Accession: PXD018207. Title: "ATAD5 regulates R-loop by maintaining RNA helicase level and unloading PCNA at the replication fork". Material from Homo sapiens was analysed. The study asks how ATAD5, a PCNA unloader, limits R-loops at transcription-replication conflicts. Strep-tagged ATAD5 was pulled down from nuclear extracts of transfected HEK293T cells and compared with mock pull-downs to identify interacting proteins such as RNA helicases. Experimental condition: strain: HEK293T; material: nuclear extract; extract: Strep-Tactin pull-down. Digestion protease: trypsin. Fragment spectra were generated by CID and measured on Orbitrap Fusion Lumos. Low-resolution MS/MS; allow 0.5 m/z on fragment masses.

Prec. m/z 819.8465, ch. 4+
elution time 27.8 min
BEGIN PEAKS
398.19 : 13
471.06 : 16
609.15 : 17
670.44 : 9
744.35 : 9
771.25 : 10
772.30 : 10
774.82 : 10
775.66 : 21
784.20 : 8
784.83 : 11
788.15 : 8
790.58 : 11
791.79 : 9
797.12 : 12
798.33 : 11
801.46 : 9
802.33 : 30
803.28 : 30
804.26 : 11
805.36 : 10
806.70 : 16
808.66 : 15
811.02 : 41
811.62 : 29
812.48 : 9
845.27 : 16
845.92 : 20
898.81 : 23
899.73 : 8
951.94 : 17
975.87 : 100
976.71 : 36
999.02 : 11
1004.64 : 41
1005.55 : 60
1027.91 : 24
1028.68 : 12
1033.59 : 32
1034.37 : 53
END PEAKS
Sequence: VSC(cam)HTTC(cam)YRPTC(cam)VISSC(cam)PRPLC(cam)C(cam)ASSC(cam)
Conf.: uncertain
Precursor neutral mass: 3275.357 Da
Peak assignments: 744.35 is y6 | 771.25 is y13++ | 811.02 is y20+++ | 845.27 is b21+++ | 951.94 is b23+++ | 975.87 is b24+++ | 1004.64 is b25+++ | 1033.59 is b26+++